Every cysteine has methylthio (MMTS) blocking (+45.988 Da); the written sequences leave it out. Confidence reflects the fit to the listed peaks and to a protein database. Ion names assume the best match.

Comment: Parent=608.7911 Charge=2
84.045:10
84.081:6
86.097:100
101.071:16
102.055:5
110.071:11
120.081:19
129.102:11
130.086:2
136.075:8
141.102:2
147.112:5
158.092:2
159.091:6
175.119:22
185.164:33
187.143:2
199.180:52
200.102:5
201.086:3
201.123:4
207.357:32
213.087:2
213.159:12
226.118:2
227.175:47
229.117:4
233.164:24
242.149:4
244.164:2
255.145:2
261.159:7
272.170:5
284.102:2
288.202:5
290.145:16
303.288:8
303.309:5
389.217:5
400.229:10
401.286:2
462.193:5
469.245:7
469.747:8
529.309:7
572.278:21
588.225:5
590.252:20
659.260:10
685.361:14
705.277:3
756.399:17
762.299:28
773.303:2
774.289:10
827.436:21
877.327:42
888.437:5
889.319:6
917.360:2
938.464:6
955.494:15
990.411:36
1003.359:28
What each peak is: y(1) +R = 175.119, y(2) +D = 290.145, y(4) +GD = 462.193, y(6) +GA = 590.252, y(7) +D = 705.277, y(8) +G = 762.299, y(9) +D = 877.327, y(10) +I = 990.411, b(2) +LL = 227.175, y(1)-17 = 158.092, a(2) = 199.180, internal-ID-28 = 201.123, internal-ID = 229.117, L/I immonium = 86.097
Putative peptide: LLIDGDGAGDDR (99%)
Molecular formula: C49H81N15O21
Calculated mass: 1215.5731 Da
Error: -4.5 ppm
Matched intensity: 45%
Backbone bonds with an ion: 8 of 11
Protein: THO complex subunit 7 homolog (Thoc7, Q7TMY4)
Location: 14-25
Species: Mus musculus

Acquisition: Organism: Mus musculus. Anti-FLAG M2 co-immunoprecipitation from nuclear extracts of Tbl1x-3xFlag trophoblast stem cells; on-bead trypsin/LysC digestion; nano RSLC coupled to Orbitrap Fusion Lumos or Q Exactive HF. The peptides result from digestion with trypsin. Fragmentation technique: HCD.